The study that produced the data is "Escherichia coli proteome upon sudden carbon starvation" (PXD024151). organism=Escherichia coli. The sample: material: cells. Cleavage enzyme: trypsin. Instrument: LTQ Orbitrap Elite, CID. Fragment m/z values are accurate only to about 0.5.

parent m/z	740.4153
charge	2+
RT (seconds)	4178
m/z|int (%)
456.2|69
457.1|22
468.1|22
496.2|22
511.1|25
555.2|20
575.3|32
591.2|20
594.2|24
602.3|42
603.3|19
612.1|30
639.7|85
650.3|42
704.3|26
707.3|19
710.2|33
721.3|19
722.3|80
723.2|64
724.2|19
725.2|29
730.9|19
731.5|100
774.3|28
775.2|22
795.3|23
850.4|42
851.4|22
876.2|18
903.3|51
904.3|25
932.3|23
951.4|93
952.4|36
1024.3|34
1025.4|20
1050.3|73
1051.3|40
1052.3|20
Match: EGTQLTISGHPVLK, probable, 90%
Modifications: none | Elemental formula: C65H110N18O21 | Calculated mass: 1478.8093 Da | Backbone bonds with an ion: 4 of 13 | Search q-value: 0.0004 | Protein: Murein tetrapeptide carboxypeptidase (ldcA, Q8XDJ8) | Observed mass: 1478.816 Da
Marked peaks: [(456.2, "y4"), (650.3, "y6"), (850.4, "y8"), (951.4, "y9"), (1024.3, "b10"), (575.3, "y5-18"), (511.1, "b5-18"), (612.1, "b6-18"), (725.2, "b7-18"), (731.5, "parent-18(2+)"), (457.1, "y4 isotope"), (851.4, "y8 isotope"), (952.4, "y9 isotope"), (1025.4, "b10 isotope")]